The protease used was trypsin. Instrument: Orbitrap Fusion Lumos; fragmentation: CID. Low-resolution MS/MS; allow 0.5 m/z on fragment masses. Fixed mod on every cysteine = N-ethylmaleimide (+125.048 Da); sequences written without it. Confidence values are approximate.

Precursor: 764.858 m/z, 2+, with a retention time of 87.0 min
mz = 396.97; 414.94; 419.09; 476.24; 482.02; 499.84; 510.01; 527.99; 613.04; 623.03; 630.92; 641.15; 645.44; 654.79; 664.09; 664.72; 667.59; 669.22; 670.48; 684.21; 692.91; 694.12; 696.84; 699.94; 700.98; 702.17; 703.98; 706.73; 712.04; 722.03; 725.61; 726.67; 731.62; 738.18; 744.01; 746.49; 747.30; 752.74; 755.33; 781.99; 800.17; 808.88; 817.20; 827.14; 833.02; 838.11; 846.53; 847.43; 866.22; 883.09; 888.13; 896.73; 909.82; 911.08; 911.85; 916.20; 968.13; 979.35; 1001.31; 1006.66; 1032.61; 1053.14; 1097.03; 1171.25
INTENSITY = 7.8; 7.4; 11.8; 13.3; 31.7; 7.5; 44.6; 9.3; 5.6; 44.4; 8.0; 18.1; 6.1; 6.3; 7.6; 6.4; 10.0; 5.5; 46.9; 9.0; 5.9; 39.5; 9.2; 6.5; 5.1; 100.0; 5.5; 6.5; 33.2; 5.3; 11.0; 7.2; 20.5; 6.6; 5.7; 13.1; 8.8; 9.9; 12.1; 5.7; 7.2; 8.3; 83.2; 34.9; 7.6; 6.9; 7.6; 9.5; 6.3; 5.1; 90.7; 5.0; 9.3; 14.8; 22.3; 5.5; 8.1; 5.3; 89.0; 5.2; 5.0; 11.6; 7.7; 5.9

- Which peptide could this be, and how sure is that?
  * ECGILADPEGPFR [99%]

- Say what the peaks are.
  y6+ 702.17, y8+ 888.13, y9+ 1001.31, y7+ 817.20, b4-H2O+ 510.01, b5-H2O+ 623.03, b6-H2O+ 694.12, b7+ 827.14, b6+ 712.04, b5+ 641.15, y4+ 476.24, y3+ 419.09, b9+ 1053.14, b4+ 527.99, y6-H2O+ 684.21, b3-H2O+ 396.97, b3+ 414.94, y7-NH3+ 800.17, a5+ 613.04

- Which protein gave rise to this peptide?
  Mucin-2 (Fcgbp, E9Q9C6), residues 648 to 660.

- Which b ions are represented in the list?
  b3, b4, b5, b6, b7 and b9.

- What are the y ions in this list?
  y3, y4, y6, y7, y8 and y9.

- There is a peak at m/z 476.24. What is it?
  You are looking at y4+ at m/z 476.24, which corresponds to the last 4 residues (GPFR), charge 1+.